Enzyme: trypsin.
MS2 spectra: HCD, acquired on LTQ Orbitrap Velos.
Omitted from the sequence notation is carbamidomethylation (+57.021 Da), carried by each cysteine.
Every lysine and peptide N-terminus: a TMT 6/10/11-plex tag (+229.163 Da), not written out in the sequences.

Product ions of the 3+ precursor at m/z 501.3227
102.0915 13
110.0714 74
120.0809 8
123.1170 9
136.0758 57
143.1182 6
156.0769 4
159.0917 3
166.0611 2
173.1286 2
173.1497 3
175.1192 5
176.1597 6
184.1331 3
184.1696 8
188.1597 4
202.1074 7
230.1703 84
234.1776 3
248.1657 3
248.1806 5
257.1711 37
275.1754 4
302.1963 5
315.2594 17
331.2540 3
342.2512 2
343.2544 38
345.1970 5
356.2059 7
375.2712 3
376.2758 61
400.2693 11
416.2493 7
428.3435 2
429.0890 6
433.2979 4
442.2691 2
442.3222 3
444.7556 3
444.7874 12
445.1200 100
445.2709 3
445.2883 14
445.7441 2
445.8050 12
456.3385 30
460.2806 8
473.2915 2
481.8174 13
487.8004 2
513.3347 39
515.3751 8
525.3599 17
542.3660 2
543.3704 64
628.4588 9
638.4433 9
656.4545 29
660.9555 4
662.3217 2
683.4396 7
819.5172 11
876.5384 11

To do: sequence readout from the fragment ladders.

The precursor, m/z 501.3227 with charge state 3+, has neutral mass 1500.946 Da.

y ladder, read from the C-terminal end, beginning with water plus a proton (19.018):
y1 376.2758: +357.2580 = K(+229.16)
y2 513.3347: +137.0589 = H
y4 683.4396: +170.1049 = a gap that fits A + V, or G + L/I (order open)
Final y -> MH+: 818.51 = a gap that this step does not resolve

The b series goes from the N-terminus, and its starting value is a proton (1.007):
b1 343.2544: +342.2471 = L/I with the terminal +229.16
b2 456.3385: +113.0841 = L/I
b3 543.3704: +87.0319 = S
b4 656.4545: +113.0841 = L/I
b5 819.5172: +163.0627 = Y
b6 876.5384: +57.0212 = G
MH+ less water exceeds the last b ion by 607.40, corresponding to a gap that this step does not resolve

Across the two ladders, b 876.5384 to the complement of y 513.3347: 113.09 = L/I

Record: peptide LLSLYGIHK, matched; mass 1500.943 Da, calculated. Caveat: nothing in these steps tells L from I.

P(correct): 0.99
Fragment ions: 110.0714 is imm. H; 136.0758 is imm. Y; 230.1703 is cleaved tag; 257.1711 is y2++; 315.2594 is a1; 343.2544 is b1; 376.2758 is y1; 428.3435 is a2; 456.3385 is b2; 513.3347 is y2; 515.3751 is a3; 525.3599 is b3-H2O; 543.3704 is b3; 628.4588 is a4; 638.4433 is b4-H2O; 656.4545 is b4; 683.4396 is y4; 819.5172 is b5; 876.5384 is b6